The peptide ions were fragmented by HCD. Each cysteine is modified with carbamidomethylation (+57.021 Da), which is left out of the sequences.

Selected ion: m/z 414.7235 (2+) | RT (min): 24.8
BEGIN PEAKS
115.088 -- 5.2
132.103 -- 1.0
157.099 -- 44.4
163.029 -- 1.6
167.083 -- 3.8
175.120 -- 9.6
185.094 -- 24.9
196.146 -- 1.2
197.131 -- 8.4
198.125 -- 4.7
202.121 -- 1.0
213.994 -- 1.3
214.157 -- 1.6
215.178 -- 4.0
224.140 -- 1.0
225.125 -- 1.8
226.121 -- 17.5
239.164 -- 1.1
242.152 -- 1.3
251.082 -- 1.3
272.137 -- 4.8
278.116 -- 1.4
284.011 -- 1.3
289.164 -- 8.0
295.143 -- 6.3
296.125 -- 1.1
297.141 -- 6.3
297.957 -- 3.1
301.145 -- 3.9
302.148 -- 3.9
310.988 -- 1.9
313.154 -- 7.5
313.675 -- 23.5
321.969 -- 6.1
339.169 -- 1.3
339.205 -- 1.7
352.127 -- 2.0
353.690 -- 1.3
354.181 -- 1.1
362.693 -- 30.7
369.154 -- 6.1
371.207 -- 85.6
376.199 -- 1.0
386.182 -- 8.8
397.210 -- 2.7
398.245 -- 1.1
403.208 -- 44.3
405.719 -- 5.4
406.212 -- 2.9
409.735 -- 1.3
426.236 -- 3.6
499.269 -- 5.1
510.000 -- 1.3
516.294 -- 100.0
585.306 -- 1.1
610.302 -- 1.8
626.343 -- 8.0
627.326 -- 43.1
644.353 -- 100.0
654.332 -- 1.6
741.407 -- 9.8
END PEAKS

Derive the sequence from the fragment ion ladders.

Precursor (2+) at m/z 414.7235: neutral mass 827.432 Da.

y ions in order from the C-terminus, measured from water plus a proton (19.018):
y1 175.120: +156.102 = R
y2 289.164: +114.044 = N
y3 403.208: +114.044 = N
y4 516.294: +113.086 = L/I
y5 644.353: +128.059 = Q
y6 741.407: +97.054 = P
Mass difference, last y ion to MH+: 87.03 = S

b ions, from the N-terminus, starting at a proton (1.007):
b2 185.094: +184.087 = a gap consistent with P + S
b3 313.154: +128.060 = Q
b4 426.236: +113.082 = L/I
b6 654.332: +228.096 = a gap consistent with D + L/I, or E + V, or M + P, or N + N
Last b -> MH+ - H2O (whole peptide): 156.10 = R

With a calculated mass of 827.425 Da, SPQLNNR is the matched peptide. Telling L from I takes more than these masses.

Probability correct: 0.99
Peak labels:
| m/z | ion |
|---|---|
| 516.294 | y4 |
| 644.353 | y5 |
| 371.207 | y6++ |
| 157.099 | a2 |
| 403.208 | y3 |
| 627.326 | y5-NH3 |
| 362.693 | y6-NH3++ |
| 185.094 | b2 |
| 226.121 | PQ internal |
| 741.407 | y6 |
| 175.120 | y1 |
| 386.182 | y3-NH3 |
| 289.164 | y2 |
| 313.154 | b3 |
| 295.143 | b3-H2O |
| 405.719 | precursor-H2O++ |
| 499.269 | y4-NH3 |
| 272.137 | y2-NH3 |
| 198.125 | PQ-CO internal |
| 167.083 | b2-H2O |
| 426.236 | b4 |
| 406.212 | precursor-NH3++ |
| 339.205 | PQL internal |
| 654.332 | b6 |
| 214.157 | QL-CO internal |
| 242.152 | QL internal |
| 296.125 | b3-NH3 |
| 398.245 | a4 |